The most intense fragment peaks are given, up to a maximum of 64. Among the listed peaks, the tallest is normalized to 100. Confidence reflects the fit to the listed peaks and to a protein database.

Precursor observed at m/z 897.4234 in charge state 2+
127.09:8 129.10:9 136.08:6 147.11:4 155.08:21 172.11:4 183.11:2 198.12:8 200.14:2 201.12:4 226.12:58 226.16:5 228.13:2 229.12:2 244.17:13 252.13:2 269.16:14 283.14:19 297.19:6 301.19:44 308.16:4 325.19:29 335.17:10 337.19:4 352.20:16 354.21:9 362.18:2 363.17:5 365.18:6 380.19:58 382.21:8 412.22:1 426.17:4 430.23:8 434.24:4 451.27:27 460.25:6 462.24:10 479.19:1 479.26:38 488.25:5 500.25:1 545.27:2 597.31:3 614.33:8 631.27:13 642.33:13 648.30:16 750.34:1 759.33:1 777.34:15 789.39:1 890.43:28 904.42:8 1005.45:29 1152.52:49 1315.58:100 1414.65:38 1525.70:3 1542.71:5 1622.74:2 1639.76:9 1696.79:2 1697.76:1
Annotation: {"1315.58": "y10", "226.12": "PQ internal", "380.19": "b4", "1152.52": "y9", "301.19": "y3", "479.26": "b5", "1414.65": "y11", "325.19": "PQV internal", "1005.45": "y8", "890.43": "y7", "451.27": "a5", "155.08": "b2", "283.14": "GPQ internal", "352.20": "a4", "648.30": "y5", "777.34": "y6", "631.27": "y5-NH3", "244.17": "y2", "642.33": "b6", "462.24": "b5-NH3", "129.10": "y1-H2O", "1639.76": "y13", "382.21": "GPQV internal", "614.33": "a6", "127.09": "a2", "198.12": "PQ-CO internal", "430.23": "y4", "904.42": "b8", "136.08": "Imm-Y", "1542.71": "y12", "363.17": "b4-NH3", "226.16": "y2-H2O", "488.25": "PQVY internal", "147.11": "y1", "426.17": "YFD internal", "201.12": "DI-CO internal", "1622.74": "y13-NH3", "200.14": "QV-CO internal", "228.13": "QV internal", "229.12": "DI internal", "362.18": "b4-H2O", "1696.79": "y14", "252.13": "b3", "412.22": "y4-H2O", "789.39": "b7", "759.33": "y6-H2O"}
Best hit: PGPQVYFDIEW[Dioxidation]EGPK
Probability: 0.90
Modifications: dioxidation on W11; Chemical formula: C84H116N18O26; Intensity explained: 90%; Bond coverage: 14 of 14; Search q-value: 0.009; Protein match: Peptidyl-prolyl cis-trans isomerase (BJF96_g9547, A0A2J8BQY5); Species: Verticillium dahliae; Measured neutral mass: 1792.832 Da; Stretches of unproven order: none

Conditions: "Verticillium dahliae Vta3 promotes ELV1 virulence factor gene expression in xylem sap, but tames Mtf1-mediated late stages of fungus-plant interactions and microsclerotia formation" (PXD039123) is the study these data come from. Sample: Verticillium dahliae JR2. Recorded for this sample: strain: JR2; material: mycelium; medium: potato dextrose medium; time: 5 days growth; extract: GFP-Trap pull-down eluate. Proteolysis was carried out with trypsin. MS instrument: Q Exactive HF. Fragments with a clear isotope pattern were recalculated as singly charged ions.